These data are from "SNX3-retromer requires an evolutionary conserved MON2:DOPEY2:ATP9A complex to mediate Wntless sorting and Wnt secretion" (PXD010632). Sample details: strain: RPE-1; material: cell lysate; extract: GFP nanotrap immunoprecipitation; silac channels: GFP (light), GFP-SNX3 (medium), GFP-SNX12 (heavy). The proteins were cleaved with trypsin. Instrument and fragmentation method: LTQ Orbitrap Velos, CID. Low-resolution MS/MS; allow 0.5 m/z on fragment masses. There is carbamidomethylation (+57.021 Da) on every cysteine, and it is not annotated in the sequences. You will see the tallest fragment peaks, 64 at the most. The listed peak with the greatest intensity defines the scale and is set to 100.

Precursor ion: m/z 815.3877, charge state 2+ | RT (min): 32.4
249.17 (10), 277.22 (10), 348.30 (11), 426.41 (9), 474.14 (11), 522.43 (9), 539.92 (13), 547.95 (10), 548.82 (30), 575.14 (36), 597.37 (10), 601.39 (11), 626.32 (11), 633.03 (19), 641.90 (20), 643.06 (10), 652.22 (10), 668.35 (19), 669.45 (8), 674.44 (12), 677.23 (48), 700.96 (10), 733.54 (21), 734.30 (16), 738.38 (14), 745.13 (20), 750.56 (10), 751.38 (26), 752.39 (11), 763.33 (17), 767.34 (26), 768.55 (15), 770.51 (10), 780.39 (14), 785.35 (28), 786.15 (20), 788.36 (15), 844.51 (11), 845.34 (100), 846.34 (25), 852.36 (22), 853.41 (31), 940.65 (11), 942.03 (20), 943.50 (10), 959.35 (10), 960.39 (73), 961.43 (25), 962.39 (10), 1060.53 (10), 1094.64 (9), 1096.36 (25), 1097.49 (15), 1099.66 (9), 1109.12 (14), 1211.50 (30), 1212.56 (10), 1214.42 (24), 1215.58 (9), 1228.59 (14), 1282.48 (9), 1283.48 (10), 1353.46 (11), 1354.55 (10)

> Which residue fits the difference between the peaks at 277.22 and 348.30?
Here the gap is 71.08, a match for alanine (A) with its residue mass of 71.04.

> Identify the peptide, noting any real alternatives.
YLAADK[Label:13C(6)15N(2)]DGNVTCER[Label:13C(6)15N(4)]
Reliability: confident

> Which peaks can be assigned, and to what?
a2 = 249.17 | b2 = 277.22 | b3 = 348.30 | y3 = 474.14 | y9++ = 548.82 | y4 = 575.14 | y11++ = 641.90 | b6-H2O = 652.22 | y12++ = 677.23 | b7-H2O = 767.34 | b7 = 785.35 | y6 = 788.36 | y7 = 845.34 | y7 isotope = 846.34 | y8 = 960.39 | y8 isotope = 961.43 | y9 = 1096.36 | y9 isotope = 1097.49 | y10 = 1211.50 | y10 isotope = 1212.56 | y11 = 1282.48 | y12 = 1353.46 | y12 isotope = 1354.55

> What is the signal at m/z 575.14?
For m/z 575.14, the assignment is y4: the last 4 residues (TCER), charge 1+.